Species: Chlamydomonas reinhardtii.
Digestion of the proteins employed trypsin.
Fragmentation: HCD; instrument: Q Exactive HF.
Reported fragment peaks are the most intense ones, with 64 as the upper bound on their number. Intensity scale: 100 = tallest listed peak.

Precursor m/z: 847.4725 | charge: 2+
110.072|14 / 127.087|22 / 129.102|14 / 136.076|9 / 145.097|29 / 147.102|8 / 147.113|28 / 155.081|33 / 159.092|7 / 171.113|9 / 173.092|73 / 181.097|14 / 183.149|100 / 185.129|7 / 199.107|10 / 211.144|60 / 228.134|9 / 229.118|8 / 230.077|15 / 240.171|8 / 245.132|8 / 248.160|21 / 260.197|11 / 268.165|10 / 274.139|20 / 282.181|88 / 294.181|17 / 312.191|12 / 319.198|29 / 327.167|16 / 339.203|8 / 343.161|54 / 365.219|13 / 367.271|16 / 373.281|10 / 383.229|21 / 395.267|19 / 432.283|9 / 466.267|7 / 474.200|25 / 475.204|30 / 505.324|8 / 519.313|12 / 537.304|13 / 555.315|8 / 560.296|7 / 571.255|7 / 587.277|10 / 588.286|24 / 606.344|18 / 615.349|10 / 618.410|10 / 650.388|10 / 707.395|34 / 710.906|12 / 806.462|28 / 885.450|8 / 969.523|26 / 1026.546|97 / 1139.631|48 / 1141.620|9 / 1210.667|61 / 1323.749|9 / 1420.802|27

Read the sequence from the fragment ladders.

From precursor m/z 847.4725 and charge 2+, the neutral mass comes to 1692.930 Da.

y ladder, starting at 19.018 for water plus a proton, read from the C-terminus:
y1 147.113: +128.095 = K
y2 248.160: +101.047 = T
y3 319.198: +71.038 = A
y4 432.283: +113.085 = L/I
y5 519.313: +87.030 = S
y6 606.344: +87.031 = S
y7 707.395: +101.051 = T
y8 806.462: +99.067 = V
y9 969.523: +163.061 = Y
y10 1026.546: +57.023 = G
y11 1139.631: +113.085 = L/I
y12 1210.667: +71.036 = A
y13 1323.749: +113.082 = L/I
y14 1420.802: +97.053 = P
End of the y ladder to MH+: 273.14 = an unread stretch

b series | from N-terminus | start H+ (1.007):
b2 173.092: +172.085 = tentatively A + T, order unknown
b3 274.139: +101.047 = T
b ion 555.315: +281.176 = an unread stretch

Together the steps give [172.085 Da]TPLALGYVTSSLATK, with each open stretch written as its mass. Read L as L or I.

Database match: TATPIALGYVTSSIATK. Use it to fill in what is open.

TA accounts for the 172.085 gap (calc. 172.085).
The peptide's calculated mass is 1692.930 Da.

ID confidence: 0.99
Fragment ions: y1 = 147.11, y2 = 248.16, y3 = 319.20, y4 = 432.28, y5 = 519.31, y6 = 606.34, y7 = 707.40, y8 = 806.46, y9 = 969.52, y10 = 1026.55, y11 = 1139.63, y12 = 1210.67, y13 = 1323.75, y14 = 1420.80, y14²⁺ = 710.91, b2 = 173.09, b3 = 274.14, b6 = 555.32, y1-H2O = 129.10, b2-H2O = 155.08, b5-H2O = 466.27, b6-H2O = 537.30, b7-H2O = 650.39, a2 = 145.10, int LG = 171.11, int TP-H2O = 181.10, int PI-CO = 183.15, int IA = 185.13, int TP = 199.11, int PI = 211.14, int PIA = 282.18, int TPI-H2O = 294.18, int TPI = 312.19, int ATPI = 383.23, int PIAL = 395.27, int PIALGY = 615.35, immonium Y = 136.08